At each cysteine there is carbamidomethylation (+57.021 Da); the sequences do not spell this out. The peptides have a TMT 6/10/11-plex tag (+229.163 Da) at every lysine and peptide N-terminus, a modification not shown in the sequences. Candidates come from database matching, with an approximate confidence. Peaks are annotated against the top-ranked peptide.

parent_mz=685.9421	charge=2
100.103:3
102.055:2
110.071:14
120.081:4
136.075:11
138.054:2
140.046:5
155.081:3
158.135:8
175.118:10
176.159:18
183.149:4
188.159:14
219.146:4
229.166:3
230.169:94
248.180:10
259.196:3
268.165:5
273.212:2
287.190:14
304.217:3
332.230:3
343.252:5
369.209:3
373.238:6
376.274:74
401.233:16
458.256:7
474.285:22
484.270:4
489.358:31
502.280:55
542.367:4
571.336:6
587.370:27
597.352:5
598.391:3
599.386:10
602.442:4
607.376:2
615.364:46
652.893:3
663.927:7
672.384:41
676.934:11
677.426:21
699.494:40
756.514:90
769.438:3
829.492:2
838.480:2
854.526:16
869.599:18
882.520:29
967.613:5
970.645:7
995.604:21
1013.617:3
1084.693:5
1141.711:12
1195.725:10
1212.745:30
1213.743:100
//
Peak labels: 376.274: y1 | 489.358: y2 | 602.442: y3 | 699.494: y4 | 756.514: y5 | 869.599: y6 | 970.645: y7 | 1084.693: y8 | 287.190: b1 | 401.233: b2 | 502.280: b3 | 615.364: b4 | 672.384: b5 | 769.438: b6 | 882.520: b7 | 995.604: b8 | 484.270: b3-H2O | 597.352: b4-H2O | 259.196: a1 | 373.238: a2 | 474.285: a3 | 587.370: a4 | 854.526: a7 | 967.613: a8 | 676.934: precursor-H2O++ | 677.426: precursor-NH3++ | 155.081: internal GP | 268.165: internal IGP | 369.209: internal TIGP | 230.169: tag ion
Peptide candidates:
#1 GNTIGPIIK	0.99
Calculated monoisotopic mass: 1369.8699 Da | Precursor error: -0.2 ppm | Cleavages seen: 8 of 8 | From protein: Amidophosphoribosyltransferase (NEMVEDRAFT_v1g248582, A7T274) | Taxon: Nematostella vectensis | Observed mass: 1369.870 Da | Residues whose order the peaks leave open: none

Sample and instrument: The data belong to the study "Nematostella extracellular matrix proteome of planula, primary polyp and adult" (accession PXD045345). Material from Nematostella vectensis was analysed. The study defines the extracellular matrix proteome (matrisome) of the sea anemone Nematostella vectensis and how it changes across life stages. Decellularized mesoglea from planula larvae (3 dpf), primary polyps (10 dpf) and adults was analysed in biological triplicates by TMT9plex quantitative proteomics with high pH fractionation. Recorded for this sample: material: decellularized mesoglea (extracellular matrix). Proteolysis: trypsin. The spectra were recorded on Q Exactive.